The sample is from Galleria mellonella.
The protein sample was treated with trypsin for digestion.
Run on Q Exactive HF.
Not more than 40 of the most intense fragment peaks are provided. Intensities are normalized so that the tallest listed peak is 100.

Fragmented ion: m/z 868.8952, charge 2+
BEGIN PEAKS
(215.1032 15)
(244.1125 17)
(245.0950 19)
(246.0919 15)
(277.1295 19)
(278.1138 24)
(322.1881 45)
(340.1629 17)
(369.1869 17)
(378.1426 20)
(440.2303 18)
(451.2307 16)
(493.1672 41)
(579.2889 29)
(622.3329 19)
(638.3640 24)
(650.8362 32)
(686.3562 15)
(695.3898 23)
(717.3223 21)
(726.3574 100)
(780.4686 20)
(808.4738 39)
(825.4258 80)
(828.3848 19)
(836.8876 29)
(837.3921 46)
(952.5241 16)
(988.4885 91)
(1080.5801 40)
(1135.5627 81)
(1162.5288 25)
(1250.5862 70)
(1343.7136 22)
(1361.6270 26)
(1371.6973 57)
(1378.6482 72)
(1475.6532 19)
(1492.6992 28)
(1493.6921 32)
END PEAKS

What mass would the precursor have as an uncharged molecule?
From (m/z − 1.00728) × 2 we get 1735.776 Da.

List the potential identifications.
M[Oxidation]PNQDFYVFQEFR
Conf.: 99%
Also possible: none in contention

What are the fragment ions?
322.1881	y(2)
451.2307	y(3)
579.2889	y(4)
726.3574	y(5)
825.4258	y(6)
988.4885	y(7)
1135.5627	y(8)
1250.5862	y(9)
1378.6482	y(10)
1492.6992	y(11)
245.0950	b(2)
1361.6270	y(10)-NH3
1475.6532	y(11)-NH3
836.8876	precursor-CH4SO²⁺
340.1629	PNQ internal
837.3921	precursor-CH4SO²⁺ iso1
1493.6921	y(11) iso1

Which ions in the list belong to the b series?
b2.

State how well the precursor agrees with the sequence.
By calculation the m/z is 868.8905, which means an error of +5.4 ppm.

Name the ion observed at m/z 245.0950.
The peak at m/z 245.0950 is the ion b(2), which here means the first 2 residues (MP), charge 1+.